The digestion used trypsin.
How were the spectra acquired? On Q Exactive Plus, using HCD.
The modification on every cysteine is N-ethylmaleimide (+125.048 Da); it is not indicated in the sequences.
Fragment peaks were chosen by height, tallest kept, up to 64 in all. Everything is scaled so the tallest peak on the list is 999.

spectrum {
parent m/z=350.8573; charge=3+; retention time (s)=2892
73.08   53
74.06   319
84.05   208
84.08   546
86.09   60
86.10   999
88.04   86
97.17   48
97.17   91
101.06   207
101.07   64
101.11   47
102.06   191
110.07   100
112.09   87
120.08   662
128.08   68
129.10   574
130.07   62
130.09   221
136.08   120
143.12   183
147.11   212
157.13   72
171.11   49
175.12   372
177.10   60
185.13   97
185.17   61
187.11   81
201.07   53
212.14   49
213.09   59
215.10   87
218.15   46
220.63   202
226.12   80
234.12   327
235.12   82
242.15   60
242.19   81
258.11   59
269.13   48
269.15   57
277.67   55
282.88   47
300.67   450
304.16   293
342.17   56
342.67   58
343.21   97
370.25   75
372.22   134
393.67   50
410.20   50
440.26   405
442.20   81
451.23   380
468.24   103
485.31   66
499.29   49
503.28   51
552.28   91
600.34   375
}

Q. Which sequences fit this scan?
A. {"KLQETFER": "confident"}

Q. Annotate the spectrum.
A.
  74.06 imm(T)
  84.05 imm(E-H2O)
  84.08 imm(K-NH3)
  86.10 imm(L/I)
  101.07 imm(Q)
  101.11 a1
  102.06 imm(E)
  112.09 imm(R-NH3)
  120.08 imm(F)
  175.12 y1
  226.12 y3^2+
  242.19 b2
  300.67 b5^2+
  304.16 y2
  370.25 b3
  451.23 y3
  499.29 b4
  552.28 y4
  600.34 b5

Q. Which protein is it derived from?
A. Uncharacterized protein, isoform C (Dmel\CG6454, Q8IMW9), residues 1167 to 1174 (shared; other genes: 1).

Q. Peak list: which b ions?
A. b2, b3, b4 and b5.